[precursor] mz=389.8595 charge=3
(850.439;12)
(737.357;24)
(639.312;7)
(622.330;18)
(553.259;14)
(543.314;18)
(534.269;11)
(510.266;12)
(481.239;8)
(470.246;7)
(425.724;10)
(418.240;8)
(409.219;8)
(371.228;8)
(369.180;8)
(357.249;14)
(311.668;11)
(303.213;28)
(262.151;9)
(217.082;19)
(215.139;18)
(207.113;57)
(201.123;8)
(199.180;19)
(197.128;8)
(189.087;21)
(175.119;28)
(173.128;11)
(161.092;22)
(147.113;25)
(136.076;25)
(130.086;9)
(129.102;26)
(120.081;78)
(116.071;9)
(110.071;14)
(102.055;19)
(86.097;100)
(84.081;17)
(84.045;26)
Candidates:
1. TSELDGFDKR, probability 99%
Chemical formula: C49H78N14O19
Precursor error: -0.1 ppm
Explained intensity: 58%
Bond coverage: 7 of 9
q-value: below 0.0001
Fragment matches: {"84.045": "Imm-E-H2O", "84.081": "Imm-K-NH3", "86.097": "Imm-L/I", "102.055": "Imm-E", "120.081": "Imm-F", "161.092": "a_2", "175.119": "y_1", "189.087": "b_2", "217.082": "int(SE)", "303.213": "y_2", "311.668": "y_5 2+", "369.180": "y_6 2+", "418.240": "y_3", "425.724": "y_7 2+", "481.239": "y_8-H2O 2+", "622.330": "y_5", "737.357": "y_6", "850.439": "y_7"}

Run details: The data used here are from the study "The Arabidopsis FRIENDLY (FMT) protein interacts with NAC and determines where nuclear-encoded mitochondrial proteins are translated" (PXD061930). The origin of the sample is Arabidopsis thaliana. Proteolysis: trypsin. Spectra from Q Exactive Plus.